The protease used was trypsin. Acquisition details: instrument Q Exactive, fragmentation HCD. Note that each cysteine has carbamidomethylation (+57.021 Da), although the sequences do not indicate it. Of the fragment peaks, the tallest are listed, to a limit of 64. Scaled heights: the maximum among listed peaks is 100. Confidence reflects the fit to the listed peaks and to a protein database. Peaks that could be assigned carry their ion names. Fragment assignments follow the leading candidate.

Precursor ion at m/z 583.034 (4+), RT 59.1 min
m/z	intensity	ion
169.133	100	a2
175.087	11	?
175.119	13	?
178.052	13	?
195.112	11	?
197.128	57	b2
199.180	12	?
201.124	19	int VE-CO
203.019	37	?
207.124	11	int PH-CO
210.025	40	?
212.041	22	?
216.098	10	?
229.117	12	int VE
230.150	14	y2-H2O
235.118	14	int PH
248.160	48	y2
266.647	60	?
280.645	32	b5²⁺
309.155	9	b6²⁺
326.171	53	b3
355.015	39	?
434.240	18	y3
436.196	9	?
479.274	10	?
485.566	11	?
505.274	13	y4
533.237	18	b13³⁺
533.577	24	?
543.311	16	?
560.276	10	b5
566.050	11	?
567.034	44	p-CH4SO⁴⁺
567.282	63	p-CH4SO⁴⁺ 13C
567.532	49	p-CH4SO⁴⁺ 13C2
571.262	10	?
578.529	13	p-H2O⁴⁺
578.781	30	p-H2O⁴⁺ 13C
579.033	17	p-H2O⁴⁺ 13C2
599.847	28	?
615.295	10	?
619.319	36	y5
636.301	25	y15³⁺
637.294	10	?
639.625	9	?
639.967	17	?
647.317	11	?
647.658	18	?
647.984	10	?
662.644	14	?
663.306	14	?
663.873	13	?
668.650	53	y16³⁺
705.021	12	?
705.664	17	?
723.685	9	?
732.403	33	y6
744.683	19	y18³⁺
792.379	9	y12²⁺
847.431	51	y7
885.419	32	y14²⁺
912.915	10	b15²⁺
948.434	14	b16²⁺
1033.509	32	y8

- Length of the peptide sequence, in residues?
  19 residues in total.

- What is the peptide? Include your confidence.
  PVEPHGEM(ox)KFQWDLNAWTK (confidence 0.98)

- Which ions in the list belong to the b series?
  b2, b3, b5, b6, b13, b15 and b16.

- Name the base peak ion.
  The annotation at m/z 169.133 is a2, which stands for the first 2 residues (PV), charge 1+, minus CO.

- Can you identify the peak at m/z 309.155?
  The peak at m/z 309.155 is assigned to b6²⁺, which represents the first 6 residues (PVEPHG), charge 2+.

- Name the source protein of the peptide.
  Transcription intermediary factor 1-beta (TRIM28, Q13263), residues 382 to 400.